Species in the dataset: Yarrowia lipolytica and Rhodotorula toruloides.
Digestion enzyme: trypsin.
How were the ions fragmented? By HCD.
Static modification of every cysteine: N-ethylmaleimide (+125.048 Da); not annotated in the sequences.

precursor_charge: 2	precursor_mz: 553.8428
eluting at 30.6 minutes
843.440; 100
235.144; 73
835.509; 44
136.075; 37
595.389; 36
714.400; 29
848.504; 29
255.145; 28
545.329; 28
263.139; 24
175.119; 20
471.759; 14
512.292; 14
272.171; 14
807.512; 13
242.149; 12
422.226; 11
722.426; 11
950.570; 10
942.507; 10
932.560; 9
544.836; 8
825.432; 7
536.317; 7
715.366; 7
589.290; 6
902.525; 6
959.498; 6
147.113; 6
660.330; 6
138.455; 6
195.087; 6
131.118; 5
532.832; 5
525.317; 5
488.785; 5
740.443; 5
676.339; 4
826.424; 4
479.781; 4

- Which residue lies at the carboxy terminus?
  Arginine (R)

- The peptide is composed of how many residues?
  Peptide length = 9 residues.

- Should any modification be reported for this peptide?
  None.

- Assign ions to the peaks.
  175.119 = y1, 272.171 = y2, 595.389 = y5, 242.149 = b2, 512.292 = b4, 722.426 = b6, 835.509 = b7, 932.560 = b8, 255.145 = y2-NH3, 848.504 = y7-NH3, 488.785 = y8-NH3²⁺, 807.512 = a7, 544.836 = parent-H2O²⁺, 545.329 = parent-NH3²⁺

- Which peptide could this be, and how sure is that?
  LQNRPIIPR - probable

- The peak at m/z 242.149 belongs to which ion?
  m/z: 242.149 | Ion: b2 | Description: the first 2 residues (LQ), charge 1+

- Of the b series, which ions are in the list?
  b2, b4, b6, b7 and b8.

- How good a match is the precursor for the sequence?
  The expected m/z is 553.8433, making the error -0.9 ppm.